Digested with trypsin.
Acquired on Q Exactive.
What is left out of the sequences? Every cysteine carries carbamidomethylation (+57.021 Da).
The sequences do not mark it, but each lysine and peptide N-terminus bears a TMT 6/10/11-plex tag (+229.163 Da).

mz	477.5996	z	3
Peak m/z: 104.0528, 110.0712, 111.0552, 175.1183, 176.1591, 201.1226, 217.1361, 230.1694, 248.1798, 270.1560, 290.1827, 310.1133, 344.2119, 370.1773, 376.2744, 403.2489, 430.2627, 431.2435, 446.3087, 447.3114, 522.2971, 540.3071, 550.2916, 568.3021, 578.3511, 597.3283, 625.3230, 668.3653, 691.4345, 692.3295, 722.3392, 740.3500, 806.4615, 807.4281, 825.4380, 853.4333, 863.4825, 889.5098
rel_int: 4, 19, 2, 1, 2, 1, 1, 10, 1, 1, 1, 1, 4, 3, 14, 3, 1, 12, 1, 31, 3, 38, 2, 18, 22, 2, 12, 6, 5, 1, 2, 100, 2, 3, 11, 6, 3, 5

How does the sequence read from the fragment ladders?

From precursor m/z 477.5996 and charge 3+, the neutral mass comes to 1429.777 Da.

y ions, from the C-terminus, starting at water plus a proton (19.018):
y1 376.2744: +357.2566 = K(+229.16)
y2 447.3114: +71.0370 = A
y3 578.3511: +131.0397 = M
y4 691.4345: +113.0834 = L/I
y5 806.4615: +115.0270 = D
y6 863.4825: +57.0210 = G
Last y ion to MH+: 567.30 = an unread stretch

b ladder, starting at 1.007 for a proton, read from the N-terminus:
b1 344.2119: +343.2046 = N with the terminal +229.16
b2 431.2435: +87.0316 = S
b3 568.3021: +137.0586 = H
b4 625.3230: +57.0209 = G
b5 740.3500: +115.0270 = D
b6 853.4333: +113.0833 = L/I
Beyond the last b ion, up to the whole peptide (MH+, less water): 559.34 = an unread stretch

The spectrum matches NSHGDIMAK, whose calculated mass is 1429.775 Da. The steps do not tell L from I, so the letters chosen there are not shown by the ladders.

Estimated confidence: 99%
Interpreted peaks: 104.0528 M immonium; 110.0712 H immonium; 230.1694 cleaved tag; 310.1133 int(HGD); 344.2119 b1; 376.2744 y1; 403.2489 a2; 431.2435 b2; 447.3114 y2; 540.3071 a3; 550.2916 b3-H2O; 568.3021 b3; 578.3511 y3; 597.3283 a4; 625.3230 b4; 691.4345 y4; 722.3392 b5-H2O; 740.3500 b5; 806.4615 y5; 825.4380 a6; 853.4333 b6; 863.4825 y6